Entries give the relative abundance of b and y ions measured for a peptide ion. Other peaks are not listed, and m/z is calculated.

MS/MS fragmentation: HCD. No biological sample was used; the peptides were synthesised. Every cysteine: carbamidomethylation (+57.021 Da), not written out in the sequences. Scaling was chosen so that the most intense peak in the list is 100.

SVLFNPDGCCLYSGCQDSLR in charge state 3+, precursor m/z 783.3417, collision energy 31
175.119 44 y1
187.108 84 b2
288.203 8 y2
300.192 50 b3
375.235 65 y3
389.679 1 y6²⁺
447.260 9 b4
490.262 11 y4
561.303 7 b5
618.321 22 y5
658.356 8 b6
773.383 14 b7
778.351 11 y6
830.404 5 b8
835.373 65 y7
894.361 18 y15²⁺
922.405 100 y8
951.382 12 y16²⁺
990.435 7 b9
1085.468 56 y9
1150.466 11 b10
1263.550 7 b11
1358.583 4 y11
1575.635 6 y13

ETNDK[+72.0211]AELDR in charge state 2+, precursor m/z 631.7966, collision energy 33
175.119 36 y1
231.098 8 b2
290.146 21 y2
366.164 1 b6²⁺
402.217 1 y6²⁺
403.230 31 y3
532.273 52 y4
567.275 6 y9²⁺
603.310 100 y5
803.426 42 y6
918.453 33 y7
1032.496 34 y8
1133.543 3 y9

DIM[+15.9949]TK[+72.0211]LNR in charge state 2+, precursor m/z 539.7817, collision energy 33
175.119 23 y1
229.118 27 b2
289.162 25 y2
301.685 3 y4²⁺
352.208 1 y5²⁺
376.154 16 b3
402.246 41 y3
425.726 10 y6²⁺
477.201 2 b4
482.268 1 y7²⁺
602.362 40 y4
677.317 2 b5
703.410 100 y5
850.445 62 y6

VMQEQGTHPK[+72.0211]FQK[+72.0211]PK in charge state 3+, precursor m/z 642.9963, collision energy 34
147.113 10 y1
231.116 17 b2
244.166 67 y2
359.175 6 b3
444.282 16 y3
488.217 2 b4
508.792 35 y7²⁺
572.340 6 y4
577.322 11 y8²⁺
616.276 1 b5
627.846 3 y9²⁺
656.356 27 y10²⁺
719.409 17 y5
720.386 11 y11²⁺
784.907 35 y12²⁺
848.936 27 y13²⁺
914.457 15 y14²⁺
919.525 10 y6
1016.578 100 y7
1153.636 12 y8
1311.706 9 y10
1439.764 2 y11
1568.807 1 y12

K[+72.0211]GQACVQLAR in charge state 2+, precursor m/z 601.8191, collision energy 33
175.119 52 y1
246.156 37 y2
258.145 71 b2
359.240 42 y3
386.203 89 b3
457.241 23 b4
487.299 62 y4
501.761 3 y9²⁺
586.367 51 y5
1002.515 100 y9

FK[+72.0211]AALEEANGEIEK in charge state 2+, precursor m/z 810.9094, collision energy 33
147.113 29 y1
276.155 23 y2
348.192 100 b2
389.239 20 y3
419.229 76 b3
490.266 21 b4
518.282 5 y4
552.272 7 b10²⁺
575.304 22 y5
603.350 4 b5
689.346 26 y6
760.384 27 y7
861.435 7 b7
889.426 27 y8
1018.469 42 y9
1131.553 34 y10
1202.590 44 y11
1273.627 83 y12

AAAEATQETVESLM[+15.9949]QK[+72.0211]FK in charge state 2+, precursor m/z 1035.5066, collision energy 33
143.081 37 b2
147.113 100 y1
214.119 66 b3
343.161 50 b4
414.198 27 b5
515.246 18 b6
1776.832 24 b16

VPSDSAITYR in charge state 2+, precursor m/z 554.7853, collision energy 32
175.119 11 y1
197.128 11 b2
284.160 3 b3
312.179 2 y5²⁺
338.182 2 y2
399.187 1 b4
439.230 12 y3
505.251 100 y9²⁺
552.314 11 y4
557.257 1 b6
623.351 8 y5
670.341 1 b7
710.383 17 y6
825.410 28 y7
912.442 64 y8
1009.495 23 y9

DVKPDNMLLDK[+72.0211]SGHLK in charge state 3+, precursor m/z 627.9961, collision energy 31
147.113 44 y1
215.103 11 b2
260.197 15 y2
335.164 9 b6²⁺
343.198 3 b3
371.216 17 y6²⁺
397.256 16 y3
400.684 2 b7²⁺
428.730 17 y7²⁺
440.250 7 b4
454.277 15 y4
485.272 21 y8²⁺
541.309 46 y5
541.814 2 y9²⁺
555.277 5 b5
669.320 55 b6
671.340 3 b11²⁺
721.869 1 y12²⁺
741.425 34 y6
770.395 40 y13²⁺
800.361 86 b7
834.443 18 y14²⁺
856.452 100 y7
913.445 14 b8
969.536 93 y8
1026.529 4 b9
1082.620 14 y9
1141.556 7 b10
1213.661 4 y10
1327.704 2 y11
1442.731 2 y12

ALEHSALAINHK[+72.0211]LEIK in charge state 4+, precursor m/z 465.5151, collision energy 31
147.113 71 y1
185.128 26 b2
226.119 24 b4²⁺
260.197 37 y2
361.695 2 b7²⁺
420.253 9 y6²⁺
477.274 100 y7²⁺
502.324 9 y4
515.963 23 y13³⁺
533.816 80 y8²⁺
538.262 9 b5
558.977 7 y14³⁺
569.335 24 y9²⁺
596.672 9 y15³⁺
609.299 20 b6
625.877 8 y10²⁺
679.365 6 b12²⁺
702.440 12 y5
704.912 22 y12²⁺
722.383 6 b7
773.441 6 y13²⁺
793.420 3 b8
839.499 14 y6
953.541 9 y7
1066.625 3 y8
1137.663 5 y9
1157.606 1 b11
1250.747 2 y10
1321.784 1 y11

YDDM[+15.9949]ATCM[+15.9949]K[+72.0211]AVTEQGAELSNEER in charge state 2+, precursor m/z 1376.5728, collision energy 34
175.119 24 y1
304.162 20 y2
433.204 12 y3
634.279 38 y5
747.363 32 y6
876.406 19 y7
1004.464 48 y9
1132.523 33 y10
1261.566 31 y11
1362.613 100 y12
1461.682 55 y13
1532.719 50 y14
1732.835 15 y15